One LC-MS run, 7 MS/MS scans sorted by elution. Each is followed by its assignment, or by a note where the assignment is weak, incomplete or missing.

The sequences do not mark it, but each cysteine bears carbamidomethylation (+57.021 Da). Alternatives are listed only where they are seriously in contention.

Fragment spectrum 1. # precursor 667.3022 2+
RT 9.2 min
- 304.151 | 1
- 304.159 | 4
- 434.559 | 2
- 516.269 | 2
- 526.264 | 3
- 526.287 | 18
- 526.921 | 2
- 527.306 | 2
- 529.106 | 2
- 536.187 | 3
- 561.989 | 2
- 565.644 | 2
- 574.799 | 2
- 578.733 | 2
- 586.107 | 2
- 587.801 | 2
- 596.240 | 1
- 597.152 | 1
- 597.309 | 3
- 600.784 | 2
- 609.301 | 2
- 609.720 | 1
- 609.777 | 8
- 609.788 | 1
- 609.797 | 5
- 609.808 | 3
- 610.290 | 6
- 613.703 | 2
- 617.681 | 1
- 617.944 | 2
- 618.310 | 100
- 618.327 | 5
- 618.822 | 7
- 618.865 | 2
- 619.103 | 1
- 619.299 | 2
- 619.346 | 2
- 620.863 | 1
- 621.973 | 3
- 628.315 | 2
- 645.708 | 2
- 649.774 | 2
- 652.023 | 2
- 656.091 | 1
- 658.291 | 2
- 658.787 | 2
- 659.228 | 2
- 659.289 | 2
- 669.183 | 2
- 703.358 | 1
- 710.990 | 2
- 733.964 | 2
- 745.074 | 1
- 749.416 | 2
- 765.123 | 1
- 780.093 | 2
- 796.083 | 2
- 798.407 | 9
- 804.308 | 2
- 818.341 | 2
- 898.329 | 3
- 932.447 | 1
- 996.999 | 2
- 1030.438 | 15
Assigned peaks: 304.159 -> y2; 798.407 -> y7; 526.287 -> y9 2+; 609.788 -> y10 2+; 536.187 -> b4; 818.341 -> b7; 1030.438 -> b9; 600.784 -> y10-H2O 2+; 932.447 -> b9-H3PO4; 618.310 -> parent-H3PO4 2+; 658.291 -> parent-H2O 2+; 658.787 -> parent-NH3 2+; 659.289 -> parent-NH3 2+ iso1
Candidate: DS(ph)PRPGKPDER (95%)
Monoisotopic mass: 1332.5823 Da

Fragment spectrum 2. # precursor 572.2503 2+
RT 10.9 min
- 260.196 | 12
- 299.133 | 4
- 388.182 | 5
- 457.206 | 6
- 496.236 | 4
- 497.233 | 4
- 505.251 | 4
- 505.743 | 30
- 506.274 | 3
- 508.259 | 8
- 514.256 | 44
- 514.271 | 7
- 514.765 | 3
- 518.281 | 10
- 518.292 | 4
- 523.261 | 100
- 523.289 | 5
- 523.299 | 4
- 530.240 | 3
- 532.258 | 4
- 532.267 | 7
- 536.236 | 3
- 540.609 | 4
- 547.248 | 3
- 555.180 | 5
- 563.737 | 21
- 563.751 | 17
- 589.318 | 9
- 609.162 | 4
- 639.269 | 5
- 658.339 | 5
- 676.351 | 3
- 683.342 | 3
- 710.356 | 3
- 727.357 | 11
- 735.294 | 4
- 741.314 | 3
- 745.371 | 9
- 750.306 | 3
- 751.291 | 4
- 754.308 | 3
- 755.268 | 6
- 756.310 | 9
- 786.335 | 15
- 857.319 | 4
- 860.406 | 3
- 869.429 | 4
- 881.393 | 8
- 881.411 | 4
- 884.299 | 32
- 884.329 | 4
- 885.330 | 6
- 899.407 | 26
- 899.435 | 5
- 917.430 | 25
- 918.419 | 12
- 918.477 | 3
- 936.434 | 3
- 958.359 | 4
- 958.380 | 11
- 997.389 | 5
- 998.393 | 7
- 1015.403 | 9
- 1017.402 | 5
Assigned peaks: 260.196 -> y2; 518.281 -> y4; 589.318 -> y5; 756.310 -> y6; 958.380 -> y8; 1015.403 -> y9; 388.182 -> b4; 555.180 -> b5; 755.268 -> b7; 884.299 -> b8; 997.389 -> b9; 658.339 -> y6-H3PO4; 745.371 -> y7-H3PO4; 860.406 -> y8-H3PO4; 917.430 -> y9-H3PO4; 457.206 -> b5-H3PO4; 786.335 -> b8-H3PO4; 899.407 -> b9-H3PO4; 523.261 -> parent-H3PO4 2+; 563.737 -> parent-NH3 2+
Candidate: KGDSS(ph)AEELK (95%); KGDS(ph)SAEELK (5%)
The site of the modification is ambiguous.
Monoisotopic mass: 1142.4856 Da

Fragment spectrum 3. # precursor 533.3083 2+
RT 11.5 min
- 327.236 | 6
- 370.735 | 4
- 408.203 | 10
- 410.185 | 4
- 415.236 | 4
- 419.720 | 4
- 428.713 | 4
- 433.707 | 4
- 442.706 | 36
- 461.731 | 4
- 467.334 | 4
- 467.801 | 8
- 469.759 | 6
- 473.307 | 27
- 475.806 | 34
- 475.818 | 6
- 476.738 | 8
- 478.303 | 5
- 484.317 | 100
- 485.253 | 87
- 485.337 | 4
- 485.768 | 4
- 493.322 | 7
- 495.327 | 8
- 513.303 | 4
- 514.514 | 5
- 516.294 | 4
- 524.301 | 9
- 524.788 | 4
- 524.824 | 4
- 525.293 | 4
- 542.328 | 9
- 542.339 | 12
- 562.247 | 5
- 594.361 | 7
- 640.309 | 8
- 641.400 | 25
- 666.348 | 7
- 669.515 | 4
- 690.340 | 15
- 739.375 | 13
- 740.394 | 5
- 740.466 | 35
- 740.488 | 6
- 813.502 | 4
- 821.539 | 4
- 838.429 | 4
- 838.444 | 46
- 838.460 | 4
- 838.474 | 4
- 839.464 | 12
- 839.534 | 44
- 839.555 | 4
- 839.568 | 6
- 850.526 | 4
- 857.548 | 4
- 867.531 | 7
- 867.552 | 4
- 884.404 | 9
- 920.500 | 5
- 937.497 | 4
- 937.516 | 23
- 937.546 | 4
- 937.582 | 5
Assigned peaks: 473.307 -> y4; 640.309 -> y5; 739.375 -> y6; 838.444 -> y7; 419.720 -> y7 2+; 937.516 -> y8; 327.236 -> b3; 542.328 -> y5-H3PO4; 641.400 -> y6-H3PO4; 740.466 -> y7-H3PO4; 370.735 -> y7-H3PO4 2+; 839.534 -> y8-H3PO4; 920.500 -> y8-NH3; 495.327 -> b5-H3PO4; 821.539 -> b8-H3PO4; 484.317 -> parent-H3PO4 2+; 524.301 -> parent-H2O 2+; 524.788 -> parent-NH3 2+; 525.293 -> parent-NH3 2+ iso1
Candidate: KVVVS(ph)PTKK (99%)
Monoisotopic mass: 1064.5995 Da

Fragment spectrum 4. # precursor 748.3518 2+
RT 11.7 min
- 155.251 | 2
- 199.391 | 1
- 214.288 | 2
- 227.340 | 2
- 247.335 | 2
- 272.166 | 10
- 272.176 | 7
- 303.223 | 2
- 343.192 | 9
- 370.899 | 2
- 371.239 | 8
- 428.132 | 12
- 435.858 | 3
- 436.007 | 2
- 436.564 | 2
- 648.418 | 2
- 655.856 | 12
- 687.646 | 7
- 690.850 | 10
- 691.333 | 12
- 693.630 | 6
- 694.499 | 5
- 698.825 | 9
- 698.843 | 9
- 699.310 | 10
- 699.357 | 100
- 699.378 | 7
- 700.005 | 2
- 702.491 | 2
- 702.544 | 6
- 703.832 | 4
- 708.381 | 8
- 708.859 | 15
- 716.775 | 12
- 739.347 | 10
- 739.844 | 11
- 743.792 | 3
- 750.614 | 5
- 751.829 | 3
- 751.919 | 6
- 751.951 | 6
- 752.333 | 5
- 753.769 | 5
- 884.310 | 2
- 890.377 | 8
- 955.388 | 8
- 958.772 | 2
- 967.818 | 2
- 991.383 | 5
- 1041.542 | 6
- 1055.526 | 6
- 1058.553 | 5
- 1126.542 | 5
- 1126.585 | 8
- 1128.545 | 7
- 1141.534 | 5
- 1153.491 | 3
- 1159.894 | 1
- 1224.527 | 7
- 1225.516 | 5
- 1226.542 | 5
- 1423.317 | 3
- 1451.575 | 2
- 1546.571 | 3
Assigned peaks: 272.176 -> y2; 1153.491 -> y9; 343.192 -> b3; 1224.527 -> b10; 1055.526 -> y9-H3PO4; 1126.542 -> b10-H3PO4; 699.357 -> parent-H3PO4 2+; 739.347 -> parent-H2O 2+; 739.844 -> parent-NH3 2+
Candidate: DKVEENSVRS(ph)PR (50%); DKVEENS(ph)VRSPR (10%)
The site of the modification is ambiguous.

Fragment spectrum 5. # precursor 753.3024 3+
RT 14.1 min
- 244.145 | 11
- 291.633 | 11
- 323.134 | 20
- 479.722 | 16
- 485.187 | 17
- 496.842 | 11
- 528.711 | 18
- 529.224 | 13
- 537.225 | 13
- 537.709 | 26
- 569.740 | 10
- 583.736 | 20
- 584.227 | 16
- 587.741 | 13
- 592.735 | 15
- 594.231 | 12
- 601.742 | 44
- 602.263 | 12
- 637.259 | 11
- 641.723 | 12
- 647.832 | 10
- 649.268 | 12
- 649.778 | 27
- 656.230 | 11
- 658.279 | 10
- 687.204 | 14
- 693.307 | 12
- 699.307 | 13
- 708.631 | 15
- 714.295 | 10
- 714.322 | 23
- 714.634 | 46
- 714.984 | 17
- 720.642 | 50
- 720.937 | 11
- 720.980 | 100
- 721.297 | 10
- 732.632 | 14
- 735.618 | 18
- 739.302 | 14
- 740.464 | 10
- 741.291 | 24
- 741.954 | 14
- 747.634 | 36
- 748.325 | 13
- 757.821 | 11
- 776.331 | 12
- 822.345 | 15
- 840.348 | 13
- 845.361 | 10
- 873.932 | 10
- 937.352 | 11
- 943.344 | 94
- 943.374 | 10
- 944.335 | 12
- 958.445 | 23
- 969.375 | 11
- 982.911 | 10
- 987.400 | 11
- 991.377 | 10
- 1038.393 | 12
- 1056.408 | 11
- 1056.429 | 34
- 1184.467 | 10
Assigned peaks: 776.331 -> y6; 943.344 -> y7; 1056.429 -> y8; 528.711 -> y8 2+; 1184.467 -> y9; 592.735 -> y9 2+; 840.348 -> b7; 987.400 -> b8; 537.709 -> b9 2+; 601.742 -> b10 2+; 658.279 -> b11 2+; 1056.408 -> b17 2+; 845.361 -> y7-H3PO4; 958.445 -> y8-H3PO4; 1038.393 -> y8-H2O; 479.722 -> y8-H3PO4 2+; 583.736 -> y9-H2O 2+; 584.227 -> y9-NH3 2+; 822.345 -> b7-H2O; 969.375 -> b8-H2O; 485.187 -> b8-H2O 2+; 649.268 -> b11-H2O 2+; 649.778 -> b11-NH3 2+; 720.642 -> parent-H3PO4 3+; 747.634 -> parent-NH3 3+; 720.980 -> parent-H3PO4 3+ iso1
Candidate: ETQTHENM(ox)SQLS(ph)EEEQNK (90%)
Monoisotopic mass: 2256.8842 Da

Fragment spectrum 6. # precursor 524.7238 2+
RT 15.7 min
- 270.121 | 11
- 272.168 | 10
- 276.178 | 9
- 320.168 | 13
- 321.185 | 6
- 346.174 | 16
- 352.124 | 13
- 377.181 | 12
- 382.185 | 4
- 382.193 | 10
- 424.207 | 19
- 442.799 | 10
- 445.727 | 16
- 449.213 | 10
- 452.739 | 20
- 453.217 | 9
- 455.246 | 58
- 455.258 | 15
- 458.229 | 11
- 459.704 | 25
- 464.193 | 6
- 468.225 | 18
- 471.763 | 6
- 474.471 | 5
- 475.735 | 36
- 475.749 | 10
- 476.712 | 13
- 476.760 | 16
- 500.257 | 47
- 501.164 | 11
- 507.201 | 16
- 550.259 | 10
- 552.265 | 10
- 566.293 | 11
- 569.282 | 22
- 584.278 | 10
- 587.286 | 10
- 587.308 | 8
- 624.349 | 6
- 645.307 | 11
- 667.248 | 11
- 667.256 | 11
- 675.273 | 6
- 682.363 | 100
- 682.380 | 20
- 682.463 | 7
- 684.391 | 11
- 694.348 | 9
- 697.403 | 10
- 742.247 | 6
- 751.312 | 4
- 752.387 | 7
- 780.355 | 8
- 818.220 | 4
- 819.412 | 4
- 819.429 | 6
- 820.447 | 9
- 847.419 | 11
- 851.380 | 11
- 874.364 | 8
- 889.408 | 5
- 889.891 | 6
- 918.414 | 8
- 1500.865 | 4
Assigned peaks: 500.257 -> y4; 667.256 -> y5; 780.355 -> y6; 382.193 -> b3; 569.282 -> y5-H3PO4; 682.363 -> y6-H3PO4; 819.429 -> y7-H3PO4; 475.735 -> parent-H3PO4 2+
Candidate: MHIS(ph)PNNR (99%)
Monoisotopic mass: 1047.4321 Da

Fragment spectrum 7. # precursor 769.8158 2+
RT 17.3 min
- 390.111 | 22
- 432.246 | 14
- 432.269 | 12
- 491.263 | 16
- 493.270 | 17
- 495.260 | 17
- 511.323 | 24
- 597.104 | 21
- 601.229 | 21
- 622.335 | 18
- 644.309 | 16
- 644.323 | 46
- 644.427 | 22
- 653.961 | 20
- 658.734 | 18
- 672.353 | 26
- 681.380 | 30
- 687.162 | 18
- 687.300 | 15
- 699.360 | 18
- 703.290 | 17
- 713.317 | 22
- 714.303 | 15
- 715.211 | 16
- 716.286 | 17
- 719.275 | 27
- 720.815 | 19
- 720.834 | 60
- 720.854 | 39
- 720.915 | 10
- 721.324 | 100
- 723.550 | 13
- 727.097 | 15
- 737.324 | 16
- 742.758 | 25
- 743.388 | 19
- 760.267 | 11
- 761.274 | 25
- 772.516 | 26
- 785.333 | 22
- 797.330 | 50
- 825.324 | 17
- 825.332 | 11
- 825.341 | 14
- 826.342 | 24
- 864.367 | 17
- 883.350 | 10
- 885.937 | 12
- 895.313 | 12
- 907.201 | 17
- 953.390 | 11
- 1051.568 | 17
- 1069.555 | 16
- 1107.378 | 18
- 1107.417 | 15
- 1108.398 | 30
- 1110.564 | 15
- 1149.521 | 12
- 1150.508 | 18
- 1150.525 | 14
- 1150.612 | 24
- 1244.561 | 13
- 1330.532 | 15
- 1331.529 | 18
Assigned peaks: 432.246 -> y4; 644.323 -> y6; 825.341 -> y7; 1149.521 -> y10; 1330.532 -> y11; 714.303 -> b6; 895.313 -> b7; 797.330 -> b7-H3PO4; 720.834 -> parent-H3PO4 2+; 1150.525 -> y10 iso1; 1331.529 -> y11 iso1
Candidate: AHT(ph)PLNT(ph)PDPSTK (90%)
Monoisotopic mass: 1537.6215 Da

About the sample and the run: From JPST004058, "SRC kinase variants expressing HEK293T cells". Organism: Homo sapiens. The sample: strain: HEK293T; material: cell lysate; extract: TiO2 phosphopeptide enrichment. The proteins were cleaved with trypsin.